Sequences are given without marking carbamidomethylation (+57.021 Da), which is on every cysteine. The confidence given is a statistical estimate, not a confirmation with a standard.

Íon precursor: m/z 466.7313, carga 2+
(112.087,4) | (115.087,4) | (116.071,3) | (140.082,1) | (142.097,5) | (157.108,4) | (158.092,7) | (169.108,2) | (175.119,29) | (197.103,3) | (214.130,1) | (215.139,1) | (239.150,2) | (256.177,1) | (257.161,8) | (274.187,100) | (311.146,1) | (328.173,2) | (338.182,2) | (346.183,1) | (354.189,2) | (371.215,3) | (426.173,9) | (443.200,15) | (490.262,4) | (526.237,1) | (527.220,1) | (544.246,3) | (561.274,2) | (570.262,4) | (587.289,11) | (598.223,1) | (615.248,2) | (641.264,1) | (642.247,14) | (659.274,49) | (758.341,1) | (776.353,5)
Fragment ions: 175.119 [y1], 274.187 [y2], 490.262 [y4], 776.353 [y7], 214.130 [b2], 328.173 [b3], 443.200 [b4], 544.246 [b5], 659.274 [b6], 758.341 [b7], 157.108 [y1-H2O], 158.092 [y1-NH3], 256.177 [y2-H2O], 257.161 [y2-NH3], 197.103 [b2-NH3], 311.146 [b3-NH3], 426.173 [b4-NH3], 526.237 [b5-H2O], 527.220 [b5-NH3], 641.264 [b6-H2O], 642.247 [b6-NH3], 112.087 [imm R-NH3]
Call: RGNDTDVR, 99%
Mods: none; Theoretical neutral mass: 931.4472 Da; Explained intensity: 85%; Cleavages seen: 7 of 7; Organism: Homo sapiens

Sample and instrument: Taxon: Homo sapiens. Sample conditions: clinical group: histologically normal; time: adult; material: platelets; extract: basic reversed-phase peptide fractionation; method: basic reversed-phase fractionation, LTQ Orbitrap Velos; fraction: 19. The protease used was trypsin. Fragmentation method: HCD.